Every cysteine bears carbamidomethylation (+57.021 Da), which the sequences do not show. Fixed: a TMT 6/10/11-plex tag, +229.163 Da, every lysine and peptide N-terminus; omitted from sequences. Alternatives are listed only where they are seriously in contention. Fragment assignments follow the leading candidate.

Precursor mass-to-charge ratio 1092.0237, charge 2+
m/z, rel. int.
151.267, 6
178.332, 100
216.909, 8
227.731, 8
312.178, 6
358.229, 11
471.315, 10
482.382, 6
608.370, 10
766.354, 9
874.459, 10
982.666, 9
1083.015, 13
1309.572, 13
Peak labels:
m/z 766.354: y6
m/z 1309.572: y11
m/z 358.229: b1
m/z 471.315: b2
m/z 608.370: b3
m/z 874.459: b5
m/z 1083.015: p-18^2
ID: QLHHEAQQSEGEQNYR
Confidence: 90%
Molecular formula: C88[13C]4H140N29[15N]O32
Theoretical neutral mass: 2182.0354 Da
Error: -1.2 ppm
Intensity explained: 35%
Bond coverage: 5 of 15
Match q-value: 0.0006
Source protein: Mismatch repair endonuclease PMS2 (PMS2, P54278)
Protein positions: 631-646
Species: Homo sapiens
Stretches of unproven order: H4-E5, A6-E10, G11-R16

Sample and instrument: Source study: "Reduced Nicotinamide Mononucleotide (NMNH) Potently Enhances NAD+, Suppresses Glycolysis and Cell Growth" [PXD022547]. Organism: Homo sapiens. Digestion of the proteins employed trypsin. The measurements used Orbitrap Fusion Lumos as the mass spectrometer and HCD for fragmentation.